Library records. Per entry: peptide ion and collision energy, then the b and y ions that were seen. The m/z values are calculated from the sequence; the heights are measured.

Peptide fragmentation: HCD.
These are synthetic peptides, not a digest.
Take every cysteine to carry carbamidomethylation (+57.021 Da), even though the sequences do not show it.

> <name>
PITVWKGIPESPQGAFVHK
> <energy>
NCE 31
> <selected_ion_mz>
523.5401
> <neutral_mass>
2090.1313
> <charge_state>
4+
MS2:
• 147.113 → 13 "y1+"
• 192.124 → 1 "y3++"
• 201.120 → 8 "y5+++"
• 211.144 → 40 "b2+"
• 265.658 → 6 "y4++"
• 284.172 → 40 "y2+"
• 301.176 → 5 "y5++"
• 312.192 → 22 "b3+"
• 329.687 → 7 "y6++"
• 363.221 → 1 "b6++"
• 383.240 → 16 "y3+"
• 391.732 → 5 "b7++"
• 393.716 → 1 "y7++"
• 399.540 → 8 "y11+++"
• 411.260 → 15 "b4+"
• 442.243 → 63 "y8++"
• 448.274 → 17 "b8++"
• 456.242 → 2 "y13+++"
• 485.759 → 14 "y9++"
• 496.800 → 3 "b9++"
• 530.309 → 26 "y4+"
• 550.280 → 1 "y10++"
• 561.321 → 12 "b10++"
• 597.340 → 11 "b5+"
• 598.807 → 47 "y11++"
• 601.346 → 15 "y5+"
• 604.837 → 24 "b11++"
• 627.672 → 3 "y17+++"
• 653.364 → 3 "b12++"
• 655.349 → 2 "y12++"
• 658.367 → 100 "y6+"
• 725.434 → 5 "b6+"
• 745.904 → 2 "b14++"
• 747.907 → 3 "y14++"
• 781.422 → 2 "b15++"
• 782.456 → 13 "b7+"
• 786.426 → 13 "y7+"
• 840.946 → 3 "y15++"
• 883.478 → 27 "y8+"
• 895.540 → 24 "b8+"
• 970.510 → 11 "y9+"
• 1099.553 → 2 "y10+"
• 1121.635 → 3 "b10+"
• 1196.606 → 3 "y11+"
• 1208.667 → 4 "b11+"
$$$$

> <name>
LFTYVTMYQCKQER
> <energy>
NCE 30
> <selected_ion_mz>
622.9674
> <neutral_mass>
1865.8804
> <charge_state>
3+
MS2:
• 175.119 → 19 "y1+"
• 261.160 → 42 "b2+"
• 304.162 → 5 "y2+"
• 362.207 → 10 "b3+"
• 432.220 → 14 "y3+"
• 506.237 → 24 "y7++"
• 560.315 → 4 "y4+"
• 571.758 → 20 "y8++"
• 622.282 → 69 "y9++"
• 671.816 → 72 "y10++"
• 720.346 → 25 "y5+"
• 753.347 → 55 "y11++"
• 803.871 → 100 "y12++"
• 848.404 → 24 "y6+"
• 877.405 → 19 "y13++"
• 1011.468 → 39 "y7+"
• 1142.508 → 21 "y8+"
• 1147.549 → 3 "b9+"
• 1243.556 → 33 "y9+"
• 1342.624 → 10 "y10+"
$$$$

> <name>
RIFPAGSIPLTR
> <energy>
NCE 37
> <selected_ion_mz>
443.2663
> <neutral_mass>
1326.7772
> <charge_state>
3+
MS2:
• 175.119 → 16 "y1+"
• 243.655 → 18 "y4++"
• 257.660 → 4 "b4++"
• 270.192 → 4 "b2+"
• 276.167 → 10 "y2+"
• 293.179 → 1 "b5++"
• 321.690 → 1 "b6++"
• 372.224 → 3 "y7++"
• 389.251 → 19 "y3+"
• 417.261 → 40 "b3+"
• 470.274 → 2 "b9++"
• 486.303 → 100 "y4+"
• 514.314 → 1 "b4+"
• 585.351 → 8 "b5+"
• 586.345 → 2 "y11++"
• 599.388 → 3 "y5+"
• 642.372 → 19 "b6+"
• 686.420 → 3 "y6+"
• 729.404 → 29 "b7+"
• 743.441 → 6 "y7+"
• 814.478 → 14 "y8+"
• 842.488 → 1 "b8+"
$$$$

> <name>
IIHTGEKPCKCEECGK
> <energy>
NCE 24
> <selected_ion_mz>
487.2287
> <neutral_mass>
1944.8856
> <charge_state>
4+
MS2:
• 147.113 → 1 "y1+"
• 227.175 → 8 "b2+"
• 364.165 → 1 "y3+"
• 364.234 → 4 "b3+"
• 389.825 → 3 "y9+++"
• 390.224 → 1 "b7++"
• 391.644 → 1 "y6++"
• 432.523 → 1 "y10+++"
• 465.282 → 1 "b4+"
• 485.236 → 1 "b12+++"
• 493.208 → 1 "y4+"
• 494.544 → 6 "y12+++"
• 528.227 → 18 "y13+++"
• 535.707 → 1 "y8++"
• 573.913 → 100 "y14+++"
• 582.813 → 1 "b10++"
• 584.233 → 11 "y9++"
• 600.601 → 1 "b15+++"
• 611.608 → 19 "y15+++"
• 622.250 → 1 "y5+"
• 648.281 → 1 "y10++"
• 651.346 → 2 "b6+"
• 741.313 → 3 "y12++"
• 779.441 → 1 "b7+"
• 782.281 → 1 "y6+"
• 791.837 → 5 "y13++"
$$$$

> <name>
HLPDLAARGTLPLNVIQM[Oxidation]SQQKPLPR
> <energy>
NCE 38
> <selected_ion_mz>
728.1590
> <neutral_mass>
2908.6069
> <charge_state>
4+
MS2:
• 175.119 → 5 "y1+"
• 241.658 → 1 "y4++"
• 251.150 → 100 "b2+"
• 272.172 → 15 "y2+"
• 305.705 → 1 "y5++"
• 385.256 → 2 "y3+"
• 414.903 → 1 "b12+++"
• 463.230 → 1 "b4+"
• 477.280 → 2 "y8++"
• 482.309 → 40 "y4+"
• 490.612 → 1 "b14+++"
• 516.783 → 2 "b10++"
• 523.635 → 1 "b15+++"
• 550.798 → 2 "y9++"
• 573.325 → 10 "b11++"
• 610.404 → 5 "y5+"
• 614.827 → 1 "y10++"
• 621.851 → 1 "b12++"
• 660.375 → 5 "y17+++"
• 671.369 → 2 "y11++"
• 678.393 → 4 "b13++"
• 735.415 → 8 "b14++"
• 738.462 → 7 "y6+"
• 784.949 → 3 "b15++"
• 834.467 → 1 "y14++"
• 841.491 → 1 "b16++"
• 842.460 → 1 "b23+++"
• 866.521 → 7 "y7+"
• 882.993 → 1 "y15++"
• 887.162 → 2 "y24+++"
• 953.553 → 11 "y8+"
• 1100.588 → 3 "y9+"
• 1145.643 → 1 "b11+"
• 1167.657 → 1 "y21++"
• 1228.647 → 4 "y10+"
• 1341.731 → 2 "y11+"
$$$$

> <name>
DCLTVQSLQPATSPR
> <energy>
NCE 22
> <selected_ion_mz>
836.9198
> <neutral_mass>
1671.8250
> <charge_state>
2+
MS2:
• 175.119 → 1 "y1+"
• 272.172 → 12 "y2+"
• 276.065 → 14 "b2+"
• 359.204 → 23 "y3+"
• 389.149 → 13 "b3+"
• 460.251 → 6 "y4+"
• 490.197 → 22 "b4+"
• 531.289 → 2 "y5+"
• 542.791 → 1 "y10++"
• 589.265 → 11 "b5+"
• 592.325 → 1 "y11++"
• 628.341 → 100 "y6+"
• 642.849 → 2 "y12++"
• 699.391 → 4 "y13++"
• 717.324 → 10 "b6+"
• 756.400 → 34 "y7+"
• 779.406 → 1 "y14++"
• 804.356 → 8 "b7+"
• 869.484 → 14 "y8+"
• 917.440 → 10 "b8+"
• 956.516 → 31 "y9+"
• 1045.498 → 18 "b9+"
• 1084.575 → 41 "y10+"
• 1183.643 → 12 "y11+"
• 1213.588 → 1 "b11+"
• 1284.691 → 9 "y12+"
• 1314.636 → 2 "b12+"
• 1397.775 → 1 "y13+"
• 1401.668 → 1 "b13+"
$$$$